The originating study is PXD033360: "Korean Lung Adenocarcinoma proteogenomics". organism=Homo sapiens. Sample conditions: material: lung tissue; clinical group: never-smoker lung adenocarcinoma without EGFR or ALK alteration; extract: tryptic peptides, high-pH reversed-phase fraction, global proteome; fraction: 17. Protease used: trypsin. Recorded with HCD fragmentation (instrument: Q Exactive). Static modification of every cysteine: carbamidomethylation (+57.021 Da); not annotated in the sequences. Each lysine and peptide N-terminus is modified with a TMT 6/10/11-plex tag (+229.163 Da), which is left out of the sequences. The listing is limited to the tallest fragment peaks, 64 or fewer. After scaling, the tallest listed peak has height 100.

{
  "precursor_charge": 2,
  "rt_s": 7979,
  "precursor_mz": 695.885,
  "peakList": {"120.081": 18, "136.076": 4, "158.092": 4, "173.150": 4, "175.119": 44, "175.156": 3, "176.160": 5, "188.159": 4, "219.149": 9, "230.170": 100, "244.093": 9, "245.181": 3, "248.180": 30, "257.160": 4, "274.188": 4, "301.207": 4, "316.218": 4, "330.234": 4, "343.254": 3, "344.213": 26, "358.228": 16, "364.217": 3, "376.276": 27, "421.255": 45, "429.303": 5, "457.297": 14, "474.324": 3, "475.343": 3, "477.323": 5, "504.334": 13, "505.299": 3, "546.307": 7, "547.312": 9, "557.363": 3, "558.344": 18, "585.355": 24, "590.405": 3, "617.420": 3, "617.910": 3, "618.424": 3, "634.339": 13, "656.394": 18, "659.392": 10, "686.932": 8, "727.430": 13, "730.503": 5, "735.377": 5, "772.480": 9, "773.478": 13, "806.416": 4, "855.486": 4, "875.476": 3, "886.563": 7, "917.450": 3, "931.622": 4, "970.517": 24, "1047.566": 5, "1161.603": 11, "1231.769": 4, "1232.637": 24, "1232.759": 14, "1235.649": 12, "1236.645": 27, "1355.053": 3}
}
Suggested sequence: NLQAAQDFVR
Match confidence: secure
Elemental formula: C58[13C]4H100N17[15N]O18
Cleavages seen: 9 of 9
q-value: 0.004
Source protein: Inter-alpha-trypsin inhibitor heavy chain H1 (ITIH1, P19827)
Residues: 351-360
Neutral mass: 1389.755 Da
Specificity: one end was not made by the enzyme
Peaks accounted for:
whole tag	230.170
y3+	421.255
y1+	175.119
b1+	344.213
b7+	970.517
b3+	585.355
F immonium	120.081
b4+	656.394
b2+	457.297
b5+	727.430
a2+	429.303
y9+	1047.566
y6+	735.377
y2-NH3+	257.160
y7+	806.416
y1-NH3+	158.092
a1+	316.218
y2+	274.188
b6+	855.486
a3+	557.363
y8-NH3+	917.450